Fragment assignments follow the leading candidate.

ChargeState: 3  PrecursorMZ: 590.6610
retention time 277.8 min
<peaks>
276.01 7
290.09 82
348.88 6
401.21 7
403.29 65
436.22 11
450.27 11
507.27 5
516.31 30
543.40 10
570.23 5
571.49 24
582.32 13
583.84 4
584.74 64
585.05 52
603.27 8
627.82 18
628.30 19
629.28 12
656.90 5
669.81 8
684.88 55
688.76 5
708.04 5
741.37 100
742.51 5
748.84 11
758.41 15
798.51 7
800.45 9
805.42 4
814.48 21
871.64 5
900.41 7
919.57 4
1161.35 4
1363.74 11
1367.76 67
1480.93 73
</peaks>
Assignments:
ion	m/z
y(2)	290.09
y(3)	403.29
y(4)	516.31
y(6)	758.41
y(7)	871.64
y(7)^2	436.22
y(11)^2	656.90
y(14)^2	814.48
b(8)	800.45
b(9)^2	450.27
b(10)^2	507.27
b(11)^2	571.49
b(12)^2	628.30
b(13)	1367.76
b(13)^2	684.88
b(14)	1480.93
b(14)^2	741.37
b(15)^2	798.51
y(14)-H2O^2	805.42
y(13)-H2O^2 or y(13)-NH3^2	748.84
p-H2O^3	584.74
Leading candidate: AANMALDIVIEIILDR (0.99)
Modifications: none
Elemental formula: C78H136N20O24S
Theoretical neutral mass: 1768.9757 Da
Mass error: -8.2 ppm
Share of listed intensity explained: 78%
Cleavages seen: 10 of 15
Organism: Desulfonema magnum
Measured neutral mass: 1768.961 Da

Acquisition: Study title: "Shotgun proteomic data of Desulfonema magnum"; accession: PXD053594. The origin of the sample is Desulfonema magnum str. Montpellier. Experimental condition: material: cells; medium: succinate; extract: whole-cell lysate, in-solution tryptic digest (shotgun). Protein cleavage by trypsin. Acquisition was done on Bruker Daltonics amaZon series. MS2 resolution: low (0.5 m/z tolerance).